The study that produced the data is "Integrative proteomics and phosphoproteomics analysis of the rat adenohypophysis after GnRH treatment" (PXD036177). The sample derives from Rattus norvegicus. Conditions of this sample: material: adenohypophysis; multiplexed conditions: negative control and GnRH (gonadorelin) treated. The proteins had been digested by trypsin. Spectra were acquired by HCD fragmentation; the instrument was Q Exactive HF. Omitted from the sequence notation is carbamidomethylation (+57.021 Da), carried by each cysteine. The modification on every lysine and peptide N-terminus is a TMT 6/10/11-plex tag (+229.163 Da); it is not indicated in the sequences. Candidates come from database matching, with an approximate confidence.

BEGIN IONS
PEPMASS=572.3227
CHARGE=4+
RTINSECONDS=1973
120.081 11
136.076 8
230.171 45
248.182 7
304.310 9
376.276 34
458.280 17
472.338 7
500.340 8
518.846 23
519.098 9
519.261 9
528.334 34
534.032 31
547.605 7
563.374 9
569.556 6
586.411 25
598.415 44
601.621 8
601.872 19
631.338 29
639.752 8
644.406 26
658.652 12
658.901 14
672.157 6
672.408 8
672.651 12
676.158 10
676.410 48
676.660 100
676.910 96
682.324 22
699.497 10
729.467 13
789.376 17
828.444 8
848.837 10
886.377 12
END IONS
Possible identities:
1) SDSYM[Oxidation]GLDQTKPLK [99%]
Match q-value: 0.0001
Order taken from the database: S1-S3, M5-G6, D8-T10, P12-L13
Labelled peaks:
ion	m/z
imm. Y	136.076
whole tag	230.171
y(1)	376.276
y(4)(2+)	472.338
b(3)	519.261
y(3)	586.411
y(7)(2+)	644.406
b(4)	682.324
b(6)	886.377